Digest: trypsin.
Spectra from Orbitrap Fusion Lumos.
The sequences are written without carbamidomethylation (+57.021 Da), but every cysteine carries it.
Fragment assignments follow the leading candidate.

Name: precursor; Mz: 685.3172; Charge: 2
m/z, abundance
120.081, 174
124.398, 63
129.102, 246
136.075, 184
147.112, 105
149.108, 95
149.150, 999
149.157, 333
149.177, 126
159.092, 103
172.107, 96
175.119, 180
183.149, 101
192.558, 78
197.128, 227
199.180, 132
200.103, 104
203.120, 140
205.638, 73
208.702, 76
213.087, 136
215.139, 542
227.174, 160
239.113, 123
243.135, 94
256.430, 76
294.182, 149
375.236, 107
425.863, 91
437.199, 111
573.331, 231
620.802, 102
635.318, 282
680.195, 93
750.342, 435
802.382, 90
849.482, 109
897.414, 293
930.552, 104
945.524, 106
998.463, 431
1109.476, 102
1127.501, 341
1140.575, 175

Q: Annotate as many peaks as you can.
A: imm(F) at 120.081, y1 at 175.119, a2 at 215.139, b2 at 243.135, y3 at 375.236, y10^2 at 620.802, y5 at 635.318, y6 at 750.342, y7 at 897.414, y8 at 998.463, y9 at 1127.501

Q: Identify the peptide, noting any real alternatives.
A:
1. EIETFDMESLR, high, 99%

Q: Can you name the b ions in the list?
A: b2.

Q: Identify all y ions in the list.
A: y1, y3, y5, y6, y7, y8, y9 and y10.